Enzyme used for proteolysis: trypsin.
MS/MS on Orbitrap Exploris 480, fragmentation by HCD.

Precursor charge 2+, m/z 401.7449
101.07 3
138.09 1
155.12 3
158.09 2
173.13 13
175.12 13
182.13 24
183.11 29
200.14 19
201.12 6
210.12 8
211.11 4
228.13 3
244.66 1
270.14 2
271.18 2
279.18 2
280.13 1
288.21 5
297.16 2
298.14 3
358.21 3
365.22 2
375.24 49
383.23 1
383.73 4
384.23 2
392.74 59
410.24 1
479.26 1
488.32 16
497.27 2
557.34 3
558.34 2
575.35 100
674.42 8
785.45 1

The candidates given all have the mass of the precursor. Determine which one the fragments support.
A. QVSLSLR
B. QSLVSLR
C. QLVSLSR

Best fit: A

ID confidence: 99%
Ions assigned:
ion	m/z
y5	575.35
prec-H2O^2	392.74
y3	375.24
int(SL-H2O)	183.11
a2	200.14
y4	488.32
int(SL-CO)	173.13
y1	175.12
b2-H2O	210.12
y6	674.42
int(SL)	201.12
y2	288.21
b2-NH3	211.11
b2	228.13
b3-NH3	298.14
a1	101.07
y5-H2O	557.34
y3-NH3	358.21
y5-H2O^2	279.18
y2-NH3	271.18
y1-NH3	158.09
b3-H2O	297.16
b5-H2O	497.27
y4^2	244.66
b4-H2O	410.24